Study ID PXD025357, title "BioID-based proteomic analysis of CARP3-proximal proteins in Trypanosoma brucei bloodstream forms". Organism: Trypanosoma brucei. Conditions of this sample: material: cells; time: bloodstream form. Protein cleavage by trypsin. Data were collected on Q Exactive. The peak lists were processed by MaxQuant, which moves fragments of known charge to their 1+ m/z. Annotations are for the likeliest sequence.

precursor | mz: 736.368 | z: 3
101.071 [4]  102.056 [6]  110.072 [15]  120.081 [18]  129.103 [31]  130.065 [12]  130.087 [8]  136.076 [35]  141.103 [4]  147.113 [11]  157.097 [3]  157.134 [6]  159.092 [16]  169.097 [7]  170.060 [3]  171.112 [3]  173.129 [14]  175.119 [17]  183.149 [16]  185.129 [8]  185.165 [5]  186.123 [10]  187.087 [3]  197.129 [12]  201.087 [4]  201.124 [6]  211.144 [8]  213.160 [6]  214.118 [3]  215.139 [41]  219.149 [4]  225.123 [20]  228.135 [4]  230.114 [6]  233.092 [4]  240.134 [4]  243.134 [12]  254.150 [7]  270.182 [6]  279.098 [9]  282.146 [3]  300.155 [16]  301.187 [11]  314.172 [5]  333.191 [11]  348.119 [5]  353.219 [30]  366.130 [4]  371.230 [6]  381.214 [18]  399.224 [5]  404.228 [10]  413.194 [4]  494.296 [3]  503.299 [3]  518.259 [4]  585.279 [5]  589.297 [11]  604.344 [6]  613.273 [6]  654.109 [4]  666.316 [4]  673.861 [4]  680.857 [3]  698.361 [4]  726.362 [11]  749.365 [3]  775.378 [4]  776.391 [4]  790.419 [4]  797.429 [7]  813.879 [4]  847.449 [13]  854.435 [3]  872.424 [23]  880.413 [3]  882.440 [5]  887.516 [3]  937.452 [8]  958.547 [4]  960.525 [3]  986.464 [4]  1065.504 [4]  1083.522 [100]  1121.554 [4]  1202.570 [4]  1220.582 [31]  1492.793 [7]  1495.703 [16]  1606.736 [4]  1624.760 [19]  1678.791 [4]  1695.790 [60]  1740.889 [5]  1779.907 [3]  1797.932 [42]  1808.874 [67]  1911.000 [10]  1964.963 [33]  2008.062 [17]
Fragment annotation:
1083.522  y9
1808.874  y15
1695.790  y14
215.139  a2
1964.963  y17
1220.582  y10
129.103  internal GV-CO
872.424  y7
225.123  b2-H2O
1624.760  y13
381.214  b4-H2O
120.081  F immonium
175.119  y1
1495.703  y12
159.092  W immonium
300.155  b3
110.072  H immonium
243.134  b2
589.297  y5
185.129  internal LA
270.182  internal LGV
371.230  a4
102.056  a1
213.160  internal VL
157.134  internal LA-CO
399.224  b4
314.172  internal LAE
185.165  internal VL-CO
101.071  Q immonium
413.194  internal FQH
1606.736  y13-H2O
986.464  y8
201.087  internal AE
518.259  y4
1065.504  y9-H2O
1202.570  y10-H2O
666.316  y11-NH3++
775.378  y6
282.146  b3-H2O
494.296  b5-H2O
157.097  internal GV
171.112  internal LG
Proposed peptide: ELGVLAEFQHPNPWAEVDR
Estimated confidence: confident, 99%
Mods: none | Bond coverage: 14 of 18 | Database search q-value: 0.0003 | Taxon: Trypanosoma brucei